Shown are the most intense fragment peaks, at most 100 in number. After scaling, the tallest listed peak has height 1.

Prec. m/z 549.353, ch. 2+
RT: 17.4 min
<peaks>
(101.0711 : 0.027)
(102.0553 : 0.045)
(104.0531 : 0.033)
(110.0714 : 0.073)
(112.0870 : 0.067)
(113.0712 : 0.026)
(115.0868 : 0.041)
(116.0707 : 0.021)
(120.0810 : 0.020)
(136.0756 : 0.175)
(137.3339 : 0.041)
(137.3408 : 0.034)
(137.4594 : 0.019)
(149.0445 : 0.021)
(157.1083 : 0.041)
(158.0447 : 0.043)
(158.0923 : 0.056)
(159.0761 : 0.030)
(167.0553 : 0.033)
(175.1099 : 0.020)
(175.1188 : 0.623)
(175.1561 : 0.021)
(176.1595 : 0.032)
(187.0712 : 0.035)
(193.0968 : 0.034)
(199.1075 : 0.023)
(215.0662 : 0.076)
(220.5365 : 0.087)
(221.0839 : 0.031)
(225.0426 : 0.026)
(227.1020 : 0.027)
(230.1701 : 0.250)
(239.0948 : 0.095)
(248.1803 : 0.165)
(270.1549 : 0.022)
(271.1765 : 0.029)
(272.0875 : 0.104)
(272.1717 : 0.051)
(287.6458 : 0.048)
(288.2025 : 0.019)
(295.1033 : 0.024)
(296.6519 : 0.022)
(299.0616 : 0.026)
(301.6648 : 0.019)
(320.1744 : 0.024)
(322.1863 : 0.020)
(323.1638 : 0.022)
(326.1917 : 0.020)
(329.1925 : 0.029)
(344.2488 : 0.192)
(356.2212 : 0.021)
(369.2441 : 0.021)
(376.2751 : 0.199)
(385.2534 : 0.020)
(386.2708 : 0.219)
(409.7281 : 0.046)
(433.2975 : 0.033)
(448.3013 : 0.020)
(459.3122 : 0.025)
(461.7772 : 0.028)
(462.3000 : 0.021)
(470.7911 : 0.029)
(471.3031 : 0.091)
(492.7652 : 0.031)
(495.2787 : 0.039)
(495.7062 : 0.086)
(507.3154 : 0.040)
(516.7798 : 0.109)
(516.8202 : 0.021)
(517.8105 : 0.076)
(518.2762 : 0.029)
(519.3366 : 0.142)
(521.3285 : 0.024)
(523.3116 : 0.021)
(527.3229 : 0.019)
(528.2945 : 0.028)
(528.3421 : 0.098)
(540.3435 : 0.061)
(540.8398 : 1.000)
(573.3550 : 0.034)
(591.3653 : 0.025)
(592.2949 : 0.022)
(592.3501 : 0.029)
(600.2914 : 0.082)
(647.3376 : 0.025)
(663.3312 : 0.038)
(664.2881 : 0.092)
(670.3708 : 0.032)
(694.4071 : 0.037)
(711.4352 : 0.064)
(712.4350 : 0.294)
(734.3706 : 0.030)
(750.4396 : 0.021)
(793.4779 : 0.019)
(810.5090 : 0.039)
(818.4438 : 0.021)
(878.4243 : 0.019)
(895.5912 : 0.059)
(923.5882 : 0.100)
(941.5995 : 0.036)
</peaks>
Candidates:
1) [TMT6plex]-RPVEVLR (prob. 0.65)
Neutral mass: 1096.691 Da
Ions assigned: precursor-17^2+ 540.8398 | y1 175.1188 | y6 712.4350 | intact tag 230.1701 | b1 386.2708 | b6 923.5882 | imm. R-17 112.0870 | b4 711.4352 | precursor-18^2+ 540.3435 | a6 895.5912 | y1-17 158.0923 | imm. E 102.0553 | y1-18 157.1083 | b5 810.5090 | b4-17 694.4071 | y2-17 271.1765 | b6^2+ 462.3000 | b4^2+ 356.2212 | y2 288.2025 | b5-17 793.4779

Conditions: The specimen is from Oceanidesulfovibrio marinus. The peptides come from proteins digested with trypsin. Mass spectrometer Q Exactive Plus, fragmentation HCD.